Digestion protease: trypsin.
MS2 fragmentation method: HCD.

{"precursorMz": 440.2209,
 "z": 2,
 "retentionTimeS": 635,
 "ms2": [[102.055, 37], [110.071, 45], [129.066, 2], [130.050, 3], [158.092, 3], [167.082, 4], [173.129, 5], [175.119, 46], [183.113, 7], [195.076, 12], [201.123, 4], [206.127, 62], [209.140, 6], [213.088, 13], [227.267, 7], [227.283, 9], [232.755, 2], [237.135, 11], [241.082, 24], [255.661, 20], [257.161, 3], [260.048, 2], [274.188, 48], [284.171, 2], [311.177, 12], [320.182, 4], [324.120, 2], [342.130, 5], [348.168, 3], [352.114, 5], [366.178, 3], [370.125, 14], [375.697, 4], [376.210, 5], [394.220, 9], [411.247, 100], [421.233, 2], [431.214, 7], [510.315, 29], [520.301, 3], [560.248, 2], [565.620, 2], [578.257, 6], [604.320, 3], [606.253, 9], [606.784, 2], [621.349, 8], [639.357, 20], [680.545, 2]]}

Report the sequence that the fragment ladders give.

For the precursor at m/z 440.2209 in charge state 2+, the neutral mass is 878.427 Da.

y series, reading in from the C-terminus, initial value water plus a proton (19.018):
y1 175.119: +156.101 = R
y2 274.188: +99.069 = V
y3 411.247: +137.059 = H
y4 510.315: +99.068 = V
y5 639.357: +129.042 = E
Remainder from the last y ion to MH+: 240.08 = possibly C + H

We read the b series from the N-terminus, starting from a proton (1.007):
b2 241.082: +240.075 = possibly C + H
b3 370.125: +129.043 = E
b5 606.253: +236.128 = possibly H + V
From the final b ion to the whole peptide (MH+ minus water): 255.17 = possibly R + V

These singly charged ions give only part of the sequence: {240.075}EVHVR.

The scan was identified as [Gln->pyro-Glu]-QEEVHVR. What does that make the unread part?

[Gln->pyro-Glu]-QE accounts for the 240.075 gap (calc. 240.075).
The peptide's calculated mass is 878.425 Da.

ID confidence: 0.99
What each peak is: 411.25 y3; 274.19 y2; 175.12 y1; 110.07 imm. H; 102.06 imm. E; 510.32 y4; 241.08 b2; 255.66 y4^2; 639.36 y5; 370.13 b3; 213.09 a2; 311.18 y5-18^2; 237.14 internal-VH; 394.22 y3-17; 606.25 b5; 621.35 y5-18; 431.21 p-18^2; 578.26 a5; 209.14 internal-VH-28; 352.11 b3-18; 342.13 a3; 320.18 y5^2; 375.70 y6-18^2; 348.17 internal-EVH-18; 257.16 y2-17; 366.18 internal-EVH; 158.09 y1-17